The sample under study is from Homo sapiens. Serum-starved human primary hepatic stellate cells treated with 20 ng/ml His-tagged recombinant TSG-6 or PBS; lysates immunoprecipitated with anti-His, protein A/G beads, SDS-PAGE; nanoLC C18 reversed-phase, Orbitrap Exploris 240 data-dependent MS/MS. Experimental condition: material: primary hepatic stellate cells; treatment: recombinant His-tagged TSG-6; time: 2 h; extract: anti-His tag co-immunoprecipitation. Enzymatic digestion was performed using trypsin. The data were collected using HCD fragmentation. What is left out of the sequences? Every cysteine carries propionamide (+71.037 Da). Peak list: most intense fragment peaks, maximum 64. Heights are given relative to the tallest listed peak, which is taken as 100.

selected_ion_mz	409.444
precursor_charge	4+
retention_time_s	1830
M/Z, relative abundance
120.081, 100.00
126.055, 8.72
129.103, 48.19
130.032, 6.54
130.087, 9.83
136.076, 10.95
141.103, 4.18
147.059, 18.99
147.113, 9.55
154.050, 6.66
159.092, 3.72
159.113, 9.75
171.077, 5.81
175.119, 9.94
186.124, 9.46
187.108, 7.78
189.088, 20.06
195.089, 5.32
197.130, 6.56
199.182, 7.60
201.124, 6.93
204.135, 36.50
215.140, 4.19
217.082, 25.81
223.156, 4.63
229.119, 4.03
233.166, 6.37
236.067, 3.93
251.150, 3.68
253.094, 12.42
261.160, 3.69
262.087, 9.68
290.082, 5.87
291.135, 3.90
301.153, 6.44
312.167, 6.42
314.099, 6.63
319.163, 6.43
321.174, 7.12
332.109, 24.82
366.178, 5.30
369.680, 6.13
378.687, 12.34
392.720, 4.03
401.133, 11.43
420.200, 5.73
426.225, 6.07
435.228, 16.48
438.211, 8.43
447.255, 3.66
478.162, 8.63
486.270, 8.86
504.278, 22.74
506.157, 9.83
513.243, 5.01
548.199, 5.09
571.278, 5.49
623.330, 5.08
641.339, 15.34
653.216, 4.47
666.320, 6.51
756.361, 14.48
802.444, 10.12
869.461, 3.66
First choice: SEDCFILDHGKDGK
How sure: very strong, 99%
Mods: only the fixed ones
Formula: C69H107N19O25S
Monoisotopic mass: 1633.7406 Da
Share of listed intensity explained: 74%
Bond coverage: 11 of 13
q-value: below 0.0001
Neutral mass: 1633.747 Da
Order not fixed by the main ion series: S1-E2, F5-I6
Fragment annotation: 147.113 y1, 204.135 y2, 319.163 y3, 447.255 y4, 504.278 y5, 641.339 y6, 321.174 y6^2, 756.361 y7, 378.687 y7^2, 435.228 y8^2, 217.082 b2, 332.109 b3, 506.157 b4, 129.103 y1-H2O, 130.087 y1-NH3, 186.124 y2-H2O, 187.108 y2-NH3, 301.153 y3-H2O, 486.270 y5-H2O, 623.330 y6-H2O, 312.167 y6-H2O^2, 369.680 y7-H2O^2, 426.225 y8-H2O^2, 314.099 b3-H2O, 189.088 a2, 478.162 a4, 195.089 internal HG, 201.124 internal LD-CO, 229.119 internal LD, 233.166 internal FI-CO, 253.094 internal DH, 261.160 internal FI, 262.087 internal DC-CO, 290.082 internal DC, 366.178 internal LDH, 438.211 internal DHGK, 120.081 imm F